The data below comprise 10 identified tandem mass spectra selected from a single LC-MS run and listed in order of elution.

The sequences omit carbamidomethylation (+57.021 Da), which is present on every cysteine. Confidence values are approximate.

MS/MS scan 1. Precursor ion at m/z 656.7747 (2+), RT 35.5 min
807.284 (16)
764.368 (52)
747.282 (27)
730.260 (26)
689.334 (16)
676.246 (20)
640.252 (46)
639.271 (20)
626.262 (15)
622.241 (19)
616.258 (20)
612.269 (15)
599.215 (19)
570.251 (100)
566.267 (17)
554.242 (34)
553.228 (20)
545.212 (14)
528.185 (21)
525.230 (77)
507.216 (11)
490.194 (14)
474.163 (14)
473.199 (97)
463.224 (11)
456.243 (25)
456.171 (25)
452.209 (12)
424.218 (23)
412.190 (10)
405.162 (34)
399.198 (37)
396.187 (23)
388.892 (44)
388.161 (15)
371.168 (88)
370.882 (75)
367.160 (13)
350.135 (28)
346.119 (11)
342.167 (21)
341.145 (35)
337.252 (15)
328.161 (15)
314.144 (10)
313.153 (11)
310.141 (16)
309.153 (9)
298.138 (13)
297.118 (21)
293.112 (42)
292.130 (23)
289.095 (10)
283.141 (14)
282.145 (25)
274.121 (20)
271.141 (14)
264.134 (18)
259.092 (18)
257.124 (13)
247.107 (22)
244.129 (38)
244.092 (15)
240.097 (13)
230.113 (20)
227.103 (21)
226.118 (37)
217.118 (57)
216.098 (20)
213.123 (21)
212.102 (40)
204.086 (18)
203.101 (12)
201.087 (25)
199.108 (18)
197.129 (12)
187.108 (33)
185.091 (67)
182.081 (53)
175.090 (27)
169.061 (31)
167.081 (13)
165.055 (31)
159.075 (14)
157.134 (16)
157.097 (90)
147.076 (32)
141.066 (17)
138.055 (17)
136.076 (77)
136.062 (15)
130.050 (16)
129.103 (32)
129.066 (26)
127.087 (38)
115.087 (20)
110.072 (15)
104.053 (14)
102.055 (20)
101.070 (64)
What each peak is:
y1+ +Y: 182.08
y2+ +Q: 310.14
y3+ +G: 367.16
y5+ +AQ: 566.27
b3+ +AMA: 274.12
b4+ +N: 388.16
b6+ +CQ: 676.25
b7+ +A: 747.28
y2-H2O+: 292.13
y2-NH3+: 293.11
y3-NH3+: 350.14
b7-NH3+: 730.26
a2+: 175.09
immonium Q: 101.07
immonium M: 104.05
immonium Y: 136.08
Plausible peptides:
  AMANCQAAQGQY, probability 90%
Measured neutral mass: 1311.535 Da; Residues the ladder does not order: A1-A3, C5-Q6, A8-Q9

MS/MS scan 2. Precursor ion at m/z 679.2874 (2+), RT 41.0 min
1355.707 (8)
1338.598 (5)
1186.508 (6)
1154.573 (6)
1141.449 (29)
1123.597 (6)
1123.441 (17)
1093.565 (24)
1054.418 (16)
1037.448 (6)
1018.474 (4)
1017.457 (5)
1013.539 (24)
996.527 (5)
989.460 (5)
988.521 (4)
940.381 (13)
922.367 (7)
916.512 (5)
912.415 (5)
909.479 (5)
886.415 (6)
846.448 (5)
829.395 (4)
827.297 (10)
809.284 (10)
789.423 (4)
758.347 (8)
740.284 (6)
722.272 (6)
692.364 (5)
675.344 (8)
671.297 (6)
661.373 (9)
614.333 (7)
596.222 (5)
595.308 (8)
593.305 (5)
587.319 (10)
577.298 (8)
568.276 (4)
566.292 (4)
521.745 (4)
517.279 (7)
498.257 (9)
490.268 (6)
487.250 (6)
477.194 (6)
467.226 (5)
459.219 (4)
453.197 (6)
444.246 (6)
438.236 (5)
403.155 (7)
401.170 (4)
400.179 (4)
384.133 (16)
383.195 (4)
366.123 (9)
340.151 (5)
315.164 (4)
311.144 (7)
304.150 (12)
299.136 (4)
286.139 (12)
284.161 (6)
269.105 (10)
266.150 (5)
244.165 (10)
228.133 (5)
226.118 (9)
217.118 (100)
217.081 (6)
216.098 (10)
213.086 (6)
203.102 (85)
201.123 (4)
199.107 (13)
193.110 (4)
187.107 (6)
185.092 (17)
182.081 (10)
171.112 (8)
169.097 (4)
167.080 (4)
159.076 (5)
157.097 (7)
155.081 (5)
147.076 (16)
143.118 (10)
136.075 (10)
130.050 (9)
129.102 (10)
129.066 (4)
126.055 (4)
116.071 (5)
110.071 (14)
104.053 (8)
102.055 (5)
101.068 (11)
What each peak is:
y2+ +PT: 217.12
y3+ +S: 304.15
b2+ +HM: 269.11
b3+ +D: 384.13
b8+: 827.30
b9+ +I: 940.38
b10+ +N: 1054.42
b11+ +S: 1141.45
y1-H2O+: 102.06
y2-H2O+: 199.11
y3-H2O+: 286.14
y4-H2O+: 400.18
y4-NH3+: 401.17
b3-H2O+: 366.12
b8-H2O+: 809.28
b9-H2O+: 922.37
b11-H2O+: 1123.44
internal NSP: 299.14
internal SIN: 315.16
immonium M: 104.05
immonium H: 110.07
Plausible peptides:
  HMDPDGSSINSPT, probability 99%
Measured neutral mass: 1356.560 Da; Residues the ladder does not order: H1-M2, P4-S8, P12-T13

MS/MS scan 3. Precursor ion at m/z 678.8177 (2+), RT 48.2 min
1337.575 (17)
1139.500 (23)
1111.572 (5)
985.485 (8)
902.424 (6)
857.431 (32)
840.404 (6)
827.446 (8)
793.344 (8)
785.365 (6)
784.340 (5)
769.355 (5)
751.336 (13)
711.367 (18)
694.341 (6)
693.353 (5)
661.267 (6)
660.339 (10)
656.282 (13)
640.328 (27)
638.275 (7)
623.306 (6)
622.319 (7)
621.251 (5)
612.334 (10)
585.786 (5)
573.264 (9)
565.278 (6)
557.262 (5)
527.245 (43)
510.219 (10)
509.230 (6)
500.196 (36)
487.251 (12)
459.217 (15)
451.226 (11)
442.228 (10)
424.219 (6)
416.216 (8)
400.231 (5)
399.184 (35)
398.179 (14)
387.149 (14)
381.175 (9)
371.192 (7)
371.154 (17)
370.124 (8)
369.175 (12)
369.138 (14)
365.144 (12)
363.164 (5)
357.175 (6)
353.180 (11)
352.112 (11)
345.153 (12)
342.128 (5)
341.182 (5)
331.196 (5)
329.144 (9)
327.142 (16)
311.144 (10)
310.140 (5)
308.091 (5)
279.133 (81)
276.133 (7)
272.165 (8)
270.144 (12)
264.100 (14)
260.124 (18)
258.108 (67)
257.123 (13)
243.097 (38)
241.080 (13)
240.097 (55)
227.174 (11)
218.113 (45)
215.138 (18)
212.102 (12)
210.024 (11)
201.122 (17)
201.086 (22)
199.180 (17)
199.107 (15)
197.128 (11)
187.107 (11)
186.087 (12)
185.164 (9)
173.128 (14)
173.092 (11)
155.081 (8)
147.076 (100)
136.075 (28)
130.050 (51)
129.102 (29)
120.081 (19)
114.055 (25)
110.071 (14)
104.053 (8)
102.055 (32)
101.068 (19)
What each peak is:
y1+ +Q: 147.08
y2+ +A: 218.11
y3+ +L: 331.20
y8+: 857.43
b1+ +(ac)-A: 114.06
b2+ +E: 243.10
b3+ +Q: 371.15
b4+ +E: 500.20
y1-NH3+: 130.05
y2-NH3+: 201.09
y4-NH3+: 442.23
y8-NH3+: 840.40
internal PTA: 270.14
internal AEQ: 329.14
internal EQL-H2O: 353.18
internal EQE-H2O: 369.14
internal EQL: 371.19
internal EQE: 387.15
internal EPTA: 399.18
internal PTAEQ: 527.25
internal PTAEQL: 640.33
immonium E: 102.06
Plausible peptides:
  (ac)-AEQEPTAEQLAQ, probability 99%
Measured neutral mass: 1355.621 Da; Residues the ladder does not order: P5-Q9

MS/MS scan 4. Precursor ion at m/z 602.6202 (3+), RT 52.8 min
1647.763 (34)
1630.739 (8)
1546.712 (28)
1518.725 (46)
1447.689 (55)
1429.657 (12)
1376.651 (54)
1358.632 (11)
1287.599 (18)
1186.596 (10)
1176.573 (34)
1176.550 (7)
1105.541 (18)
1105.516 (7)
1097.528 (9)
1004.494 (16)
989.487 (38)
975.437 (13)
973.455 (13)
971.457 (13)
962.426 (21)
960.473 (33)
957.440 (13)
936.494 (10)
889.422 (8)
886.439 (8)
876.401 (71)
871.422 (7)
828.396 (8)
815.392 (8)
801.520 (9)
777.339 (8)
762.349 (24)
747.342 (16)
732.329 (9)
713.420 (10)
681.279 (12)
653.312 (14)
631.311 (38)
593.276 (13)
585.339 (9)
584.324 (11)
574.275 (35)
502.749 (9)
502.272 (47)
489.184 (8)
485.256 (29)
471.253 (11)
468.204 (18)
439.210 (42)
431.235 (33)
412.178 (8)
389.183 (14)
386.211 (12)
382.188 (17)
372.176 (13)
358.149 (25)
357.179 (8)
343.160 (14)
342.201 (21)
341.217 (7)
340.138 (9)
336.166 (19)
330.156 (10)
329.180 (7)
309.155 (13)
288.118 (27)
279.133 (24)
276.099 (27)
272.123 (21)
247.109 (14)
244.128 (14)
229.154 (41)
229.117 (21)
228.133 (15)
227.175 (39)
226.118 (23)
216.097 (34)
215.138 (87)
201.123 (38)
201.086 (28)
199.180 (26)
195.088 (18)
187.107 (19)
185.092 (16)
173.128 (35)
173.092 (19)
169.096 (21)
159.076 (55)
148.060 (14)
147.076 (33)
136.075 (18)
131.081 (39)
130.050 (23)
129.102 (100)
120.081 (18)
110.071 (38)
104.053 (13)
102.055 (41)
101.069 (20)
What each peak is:
y5+: 431.24
y6+ +A: 502.27
y7+ +E: 631.31
y8+ +M: 762.35
y9+ +N: 876.40
y10+ +K: 1004.49
y10++: 502.75
y11+ +T: 1105.54
y12+ +A: 1176.57
y13++ +E: 653.31
y14+ +A: 1376.65
y15+ +A: 1447.69
y16+ +A: 1518.73
y17+ +E: 1647.76
b2+ +SA: 159.08
b3+ +E: 288.12
y13-H2O+: 1287.60
y14-H2O+: 1358.63
y17-NH3+: 1630.74
y17-H2O++: 815.39
b5-H2O+: 412.18
a2+: 131.08
internal AEA: 272.12
internal AEAA: 343.16
immonium E: 102.06
immonium M: 104.05
Plausible peptides:
  SAEAAAEATKNMEAGAGRA, probability 99%
Measured neutral mass: 1804.839 Da; Residues the ladder does not order: S1-A2, G15-A19

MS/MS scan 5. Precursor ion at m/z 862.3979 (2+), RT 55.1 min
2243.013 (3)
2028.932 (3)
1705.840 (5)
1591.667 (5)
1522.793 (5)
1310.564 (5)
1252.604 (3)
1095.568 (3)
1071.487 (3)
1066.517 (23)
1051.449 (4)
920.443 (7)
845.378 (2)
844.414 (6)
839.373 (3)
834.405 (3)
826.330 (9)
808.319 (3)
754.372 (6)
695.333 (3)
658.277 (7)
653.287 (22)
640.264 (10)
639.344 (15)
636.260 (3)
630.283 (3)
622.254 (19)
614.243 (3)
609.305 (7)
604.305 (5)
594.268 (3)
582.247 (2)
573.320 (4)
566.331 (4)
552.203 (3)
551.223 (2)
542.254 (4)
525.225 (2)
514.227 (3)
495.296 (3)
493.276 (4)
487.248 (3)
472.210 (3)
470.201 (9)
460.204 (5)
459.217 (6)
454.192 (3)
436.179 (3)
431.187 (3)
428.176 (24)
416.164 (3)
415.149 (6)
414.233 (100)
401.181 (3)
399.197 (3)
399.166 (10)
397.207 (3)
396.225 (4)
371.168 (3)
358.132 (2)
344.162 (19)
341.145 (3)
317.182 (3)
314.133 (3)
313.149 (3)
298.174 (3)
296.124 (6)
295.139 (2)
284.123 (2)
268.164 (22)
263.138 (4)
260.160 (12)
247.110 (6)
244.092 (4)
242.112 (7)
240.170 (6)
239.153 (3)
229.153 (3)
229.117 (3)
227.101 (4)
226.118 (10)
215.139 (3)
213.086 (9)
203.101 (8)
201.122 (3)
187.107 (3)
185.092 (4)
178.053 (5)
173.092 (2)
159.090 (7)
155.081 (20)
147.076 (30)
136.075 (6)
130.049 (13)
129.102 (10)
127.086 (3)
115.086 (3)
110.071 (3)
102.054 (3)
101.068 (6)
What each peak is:
y1+ +Q: 147.08
y2+ +L: 260.16
y3+ +G: 317.18
y4+ +P: 414.23
y6+ +PQ: 639.34
y7+ +D: 754.37
y10+ +PSQ: 1066.52
y11+ +W: 1252.60
b6+: 658.28
b12+: 1310.56
y1-NH3+: 130.05
y4-H2O+: 396.23
y4-NH3+: 397.21
b3-H2O+: 242.11
b5-H2O+: 454.19
b6-H2O+: 640.26
a6+: 630.28
internal PGL: 268.16
internal PSQ-H2O: 295.14
internal TPD-H2O: 296.12
internal PSQ: 313.15
internal TPD: 314.13
internal QDP: 341.15
internal WPS: 371.17
internal PDW: 399.17
internal PSQD: 428.18
internal PQPGL: 493.28
internal PSQDP: 525.23
internal PSQDPQ: 653.29
immonium W: 159.09
Plausible peptides:
  ASTPDWPSQDPQPGLQ, probability 98%
Measured neutral mass: 1722.781 Da; Residues the ladder does not order: A1-D5, P7-Q9, P11-Q12

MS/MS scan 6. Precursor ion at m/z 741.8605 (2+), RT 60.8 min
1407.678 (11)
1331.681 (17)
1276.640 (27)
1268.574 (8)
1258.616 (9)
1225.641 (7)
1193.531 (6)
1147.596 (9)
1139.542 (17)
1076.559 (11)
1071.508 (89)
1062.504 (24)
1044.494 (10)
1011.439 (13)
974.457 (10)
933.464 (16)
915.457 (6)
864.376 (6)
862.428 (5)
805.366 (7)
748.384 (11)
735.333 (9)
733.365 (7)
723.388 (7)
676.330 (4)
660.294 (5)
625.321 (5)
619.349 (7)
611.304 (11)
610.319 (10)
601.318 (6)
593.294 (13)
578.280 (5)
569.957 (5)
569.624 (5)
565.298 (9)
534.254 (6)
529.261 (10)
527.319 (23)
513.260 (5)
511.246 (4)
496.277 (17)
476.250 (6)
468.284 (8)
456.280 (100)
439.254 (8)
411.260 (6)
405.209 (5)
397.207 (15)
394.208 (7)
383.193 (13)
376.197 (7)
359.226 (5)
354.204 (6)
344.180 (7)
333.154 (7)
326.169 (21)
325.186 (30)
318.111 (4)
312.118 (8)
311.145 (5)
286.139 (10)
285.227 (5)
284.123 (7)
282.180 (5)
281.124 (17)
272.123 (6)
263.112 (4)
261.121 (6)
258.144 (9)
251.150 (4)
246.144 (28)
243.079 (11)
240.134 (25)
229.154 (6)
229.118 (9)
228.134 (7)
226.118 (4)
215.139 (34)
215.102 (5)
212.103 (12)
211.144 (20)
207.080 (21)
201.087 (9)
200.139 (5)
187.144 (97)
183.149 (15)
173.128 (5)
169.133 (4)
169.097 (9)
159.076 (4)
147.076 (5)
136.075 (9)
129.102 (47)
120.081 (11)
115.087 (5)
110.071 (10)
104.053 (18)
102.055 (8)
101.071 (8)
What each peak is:
y2+ +MG: 207.08
y7+: 735.33
y8+ +E: 864.38
y9+ +F: 1011.44
y10+ +K: 1139.54
y11+ +E: 1268.57
b2+ +TI: 215.14
b3+ +E: 344.18
b5+ +KF: 619.35
b6+ +E: 748.38
b9+ +KEA: 1076.56
b10+ +A: 1147.60
b11+ +E: 1276.64
b12+ +M: 1407.68
y3-H2O+: 318.11
b3-H2O+: 326.17
b10-H2O++: 565.30
a2+: 187.14
internal EAA: 272.12
internal EKF: 405.21
internal EKFE: 534.25
immonium E: 102.06
immonium M: 104.05
immonium F: 120.08
Plausible peptides:
  TIEKFEKEAAEMG, probability 99%
Measured neutral mass: 1481.706 Da; Residues the ladder does not order: T1-I2, K7-A9

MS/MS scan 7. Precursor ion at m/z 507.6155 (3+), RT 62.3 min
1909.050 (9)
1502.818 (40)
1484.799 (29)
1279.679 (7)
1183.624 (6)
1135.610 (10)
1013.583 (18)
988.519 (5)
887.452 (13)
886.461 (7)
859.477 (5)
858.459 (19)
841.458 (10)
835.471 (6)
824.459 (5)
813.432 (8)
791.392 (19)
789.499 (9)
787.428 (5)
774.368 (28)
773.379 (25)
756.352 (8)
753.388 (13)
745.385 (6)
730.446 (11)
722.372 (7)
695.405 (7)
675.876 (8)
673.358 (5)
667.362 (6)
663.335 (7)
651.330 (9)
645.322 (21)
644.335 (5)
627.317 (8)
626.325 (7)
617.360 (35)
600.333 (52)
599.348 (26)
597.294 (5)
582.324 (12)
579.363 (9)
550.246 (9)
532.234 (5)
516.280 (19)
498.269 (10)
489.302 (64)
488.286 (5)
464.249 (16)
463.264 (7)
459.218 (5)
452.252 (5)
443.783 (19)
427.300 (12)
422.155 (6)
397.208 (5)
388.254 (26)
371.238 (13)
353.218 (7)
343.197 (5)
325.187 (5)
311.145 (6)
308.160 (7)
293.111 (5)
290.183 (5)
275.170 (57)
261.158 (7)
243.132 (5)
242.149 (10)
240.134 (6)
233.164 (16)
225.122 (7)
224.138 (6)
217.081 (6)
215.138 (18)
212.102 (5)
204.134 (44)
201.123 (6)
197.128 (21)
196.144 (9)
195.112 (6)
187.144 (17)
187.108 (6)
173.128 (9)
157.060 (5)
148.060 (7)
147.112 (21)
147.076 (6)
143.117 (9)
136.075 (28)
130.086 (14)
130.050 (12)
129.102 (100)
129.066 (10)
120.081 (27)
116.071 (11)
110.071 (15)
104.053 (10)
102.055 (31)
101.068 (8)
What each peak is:
y1+ +K: 147.11
y2+ +G: 204.13
y3+ +A: 275.17
y4+ +L: 388.25
y5+ +T: 489.30
y6+ +Q: 617.36
y7+ +L: 730.45
y9+ +EE: 988.52
y11+ +KY: 1279.68
b2+ +QI: 242.15
b6+: 791.39
y1-H2O+: 129.10
y1-NH3+: 130.09
y2-NH3+: 187.11
y6-H2O+: 599.35
y6-NH3+: 600.33
b2-H2O+: 224.14
b2-NH3+: 225.12
b3-NH3+: 353.22
b4-NH3+: 516.28
b5-H2O+: 644.34
b5-NH3+: 645.32
b6-H2O+: 773.38
b6-NH3+: 774.37
b7-H2O+: 886.46
b7-NH3+: 887.45
internal AG: 129.07
internal TL-CO: 187.14
internal TL-H2O: 197.13
internal TL: 215.14
internal EL: 243.13
internal YE: 293.11
internal LQT-H2O: 325.19
internal LQT: 343.20
internal YEE: 422.16
internal KYEE: 550.25
immonium E: 102.06
immonium Y: 136.08
Plausible peptides:
  QIKYEELQTLAGK, probability 99%
Measured neutral mass: 1519.825 Da; Residues the ladder does not order: Q1-I2, K3-Y4

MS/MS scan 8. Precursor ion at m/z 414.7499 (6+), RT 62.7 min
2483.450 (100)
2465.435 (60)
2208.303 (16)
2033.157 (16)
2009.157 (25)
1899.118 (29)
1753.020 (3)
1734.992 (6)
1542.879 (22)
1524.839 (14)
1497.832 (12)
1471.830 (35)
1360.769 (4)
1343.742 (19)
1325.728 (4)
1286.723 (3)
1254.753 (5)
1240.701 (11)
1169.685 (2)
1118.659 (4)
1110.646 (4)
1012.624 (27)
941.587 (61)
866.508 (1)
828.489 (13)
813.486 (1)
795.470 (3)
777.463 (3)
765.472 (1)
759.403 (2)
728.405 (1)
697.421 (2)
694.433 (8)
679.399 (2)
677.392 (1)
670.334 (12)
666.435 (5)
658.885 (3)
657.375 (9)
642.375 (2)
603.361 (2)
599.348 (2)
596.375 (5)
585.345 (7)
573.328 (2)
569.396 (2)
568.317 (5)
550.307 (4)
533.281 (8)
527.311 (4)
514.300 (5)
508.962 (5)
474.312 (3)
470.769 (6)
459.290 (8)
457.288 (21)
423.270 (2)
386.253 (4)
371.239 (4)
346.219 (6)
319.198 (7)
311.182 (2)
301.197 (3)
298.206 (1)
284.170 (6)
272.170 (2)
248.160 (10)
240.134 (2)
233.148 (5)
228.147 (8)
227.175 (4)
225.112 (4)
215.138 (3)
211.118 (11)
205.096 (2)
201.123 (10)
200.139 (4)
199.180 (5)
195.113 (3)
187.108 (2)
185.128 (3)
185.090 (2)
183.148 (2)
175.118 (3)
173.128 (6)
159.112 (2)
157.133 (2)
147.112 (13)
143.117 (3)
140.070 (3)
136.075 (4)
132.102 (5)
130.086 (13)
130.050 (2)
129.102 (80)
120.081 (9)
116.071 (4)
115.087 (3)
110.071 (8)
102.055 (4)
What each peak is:
y1+ +K: 147.11
y2+ +T: 248.16
y3+ +A: 319.20
y8+: 941.59
y9+ +A: 1012.62
y12+ +GGK: 1254.75
y18+: 1899.12
b2+ +AR: 228.15
b4+ +TK: 457.29
b5+ +Q: 585.35
b12+: 1286.72
b13+ +G: 1343.74
b14+ +K: 1471.83
b15+ +A: 1542.88
b17+++ +PR: 599.35
b21++: 1118.66
y1-H2O+: 129.10
y1-NH3+: 130.09
y2-NH3++: 116.07
y15-NH3++: 777.46
y19-H2O+: 2009.16
b2-NH3+: 211.12
b3-H2O+: 311.18
b5-NH3+: 568.32
b5-H2O++: 284.17
b10-H2O+: 1110.65
b13-H2O+: 1325.73
a3+: 301.20
precursor+++: 828.49
precursor+: 2483.45
internal RTK: 386.25
internal PRKQLA: 694.43
Plausible peptides:
  ARTKQTARKSTGGKAPRKQLATK, probability 99%
Measured neutral mass: 2482.456 Da; Residues the ladder does not order: A1-R2, T3-K4, T6-T11, P16-R17, K18-L20

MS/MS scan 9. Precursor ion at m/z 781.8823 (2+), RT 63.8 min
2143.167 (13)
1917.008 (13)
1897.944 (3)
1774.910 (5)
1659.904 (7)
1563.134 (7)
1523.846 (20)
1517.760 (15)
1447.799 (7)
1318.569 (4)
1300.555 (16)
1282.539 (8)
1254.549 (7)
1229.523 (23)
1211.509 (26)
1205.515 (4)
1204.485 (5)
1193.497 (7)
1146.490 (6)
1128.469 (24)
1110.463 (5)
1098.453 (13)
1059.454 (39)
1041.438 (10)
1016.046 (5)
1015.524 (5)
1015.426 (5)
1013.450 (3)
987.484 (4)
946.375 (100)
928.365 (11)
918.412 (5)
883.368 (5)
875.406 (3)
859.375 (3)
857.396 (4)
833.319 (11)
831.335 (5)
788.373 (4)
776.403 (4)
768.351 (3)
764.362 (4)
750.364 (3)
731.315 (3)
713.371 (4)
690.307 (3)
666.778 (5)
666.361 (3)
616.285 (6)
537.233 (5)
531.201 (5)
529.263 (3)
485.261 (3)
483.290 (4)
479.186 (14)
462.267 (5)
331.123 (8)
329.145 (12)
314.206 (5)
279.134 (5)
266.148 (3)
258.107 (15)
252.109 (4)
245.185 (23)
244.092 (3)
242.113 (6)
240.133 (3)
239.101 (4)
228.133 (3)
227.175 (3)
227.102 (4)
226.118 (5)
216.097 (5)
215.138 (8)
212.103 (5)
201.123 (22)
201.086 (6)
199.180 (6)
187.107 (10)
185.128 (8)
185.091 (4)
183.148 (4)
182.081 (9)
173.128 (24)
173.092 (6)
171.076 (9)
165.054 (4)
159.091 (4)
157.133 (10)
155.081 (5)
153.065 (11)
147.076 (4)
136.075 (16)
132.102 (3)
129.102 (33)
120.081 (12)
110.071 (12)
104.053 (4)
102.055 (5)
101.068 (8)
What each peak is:
y1+ +L: 132.10
y2+ +I: 245.19
b2+ +(ac)-AS: 201.09
b3+ +G: 258.11
b4+ +A: 329.15
b6+ +DS: 531.20
b9+ +KGD: 831.34
b10+ +D: 946.38
b11+ +L: 1059.45
b12+ +S: 1146.49
b14+ +TA: 1318.57
y2-H2O+: 227.18
y10-NH3+: 1015.52
b10-H2O+: 928.37
b11-H2O+: 1041.44
b12-H2O+: 1128.47
b13-H2O+: 1229.52
b14-H2O+: 1300.56
a2+: 173.09
internal SGA: 216.10
internal GAD: 244.09
internal SGAD: 331.12
Plausible peptides:
  (ac)-ASGADSKGDDLSTAIL, probability 99%
Measured neutral mass: 1561.750 Da; Residues the ladder does not order: A1-S2, D5-S6, K7-D9, T13-A14

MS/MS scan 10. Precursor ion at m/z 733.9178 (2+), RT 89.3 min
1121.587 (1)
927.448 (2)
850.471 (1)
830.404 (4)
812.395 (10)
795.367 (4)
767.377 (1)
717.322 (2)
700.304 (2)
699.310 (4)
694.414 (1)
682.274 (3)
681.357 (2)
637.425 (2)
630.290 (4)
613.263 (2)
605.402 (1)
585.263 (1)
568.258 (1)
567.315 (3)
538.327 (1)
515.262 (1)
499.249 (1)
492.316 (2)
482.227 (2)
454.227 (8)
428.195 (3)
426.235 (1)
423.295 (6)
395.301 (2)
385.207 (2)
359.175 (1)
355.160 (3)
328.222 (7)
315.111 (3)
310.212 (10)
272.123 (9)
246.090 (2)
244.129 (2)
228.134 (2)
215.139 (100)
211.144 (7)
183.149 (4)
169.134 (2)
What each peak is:
y2+ +PV: 215.14
y3+ +L: 328.22
y6+ +PIV: 637.43
b3+ +DGV: 272.12
b4+ +I: 385.21
b5+ +N: 499.25
b6+ +M: 630.29
b7+ +S: 717.32
b8+ +I: 830.40
y3-H2O+: 310.21
b5-NH3+: 482.23
b6-NH3+: 613.26
b7-H2O+: 699.31
b8-H2O+: 812.40
a3+: 244.13
internal IP-CO: 183.15
internal IP: 211.14
internal IN: 228.13
internal NM: 246.09
internal INM: 359.18
internal IPIV: 423.30
Plausible peptides:
  DGVINMSIPIVLPV, probability 99%
Measured neutral mass: 1465.821 Da; Residues the ladder does not order: D1-V3, P9-V11, P13-V14

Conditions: This sample is of Mus musculus origin. These peptides were analyzed without prior protease digestion. The data come from Q Exactive.